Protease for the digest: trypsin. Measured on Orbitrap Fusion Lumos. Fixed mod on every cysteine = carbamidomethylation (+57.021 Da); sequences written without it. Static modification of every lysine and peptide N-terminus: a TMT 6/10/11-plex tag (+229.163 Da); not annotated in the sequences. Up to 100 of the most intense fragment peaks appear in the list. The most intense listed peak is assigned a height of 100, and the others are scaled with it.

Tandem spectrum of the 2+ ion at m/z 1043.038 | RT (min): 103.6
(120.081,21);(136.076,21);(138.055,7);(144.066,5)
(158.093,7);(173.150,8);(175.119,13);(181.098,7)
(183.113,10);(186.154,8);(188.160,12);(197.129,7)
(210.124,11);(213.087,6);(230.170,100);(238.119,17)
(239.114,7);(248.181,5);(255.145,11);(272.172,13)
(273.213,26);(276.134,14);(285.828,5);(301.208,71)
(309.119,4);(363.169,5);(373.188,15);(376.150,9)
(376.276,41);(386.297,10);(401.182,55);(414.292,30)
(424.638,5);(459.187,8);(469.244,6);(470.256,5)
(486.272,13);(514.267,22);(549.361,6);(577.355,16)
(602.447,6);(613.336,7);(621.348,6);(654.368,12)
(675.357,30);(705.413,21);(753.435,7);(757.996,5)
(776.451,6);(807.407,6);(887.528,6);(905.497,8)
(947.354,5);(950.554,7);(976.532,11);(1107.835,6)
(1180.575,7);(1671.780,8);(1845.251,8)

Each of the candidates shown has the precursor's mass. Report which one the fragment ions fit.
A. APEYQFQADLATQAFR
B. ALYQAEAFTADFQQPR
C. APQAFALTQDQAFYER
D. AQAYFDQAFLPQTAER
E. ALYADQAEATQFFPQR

Answer: B
Ion matches (b and y): 2 for A, 12 for B, 2 for C, 2 for D and 5 for E.

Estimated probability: 99%
Ion assignments: 175.119 (y_1), 272.172 (y_2), 675.357 (y_5), 1180.575 (y_10), 1671.780 (y_14), 301.208 (b_1), 414.292 (b_2), 577.355 (b_3), 705.413 (b_4), 776.451 (b_5), 905.497 (b_6), 976.532 (b_7), 158.093 (y_1-NH3), 255.145 (y_2-NH3), 273.213 (a_1), 386.297 (a_2), 549.361 (a_3), 276.134 (int. FQ), 363.169 (int. YQA), 120.081 (imm. F), 136.076 (imm. Y), 230.170 (intact tag)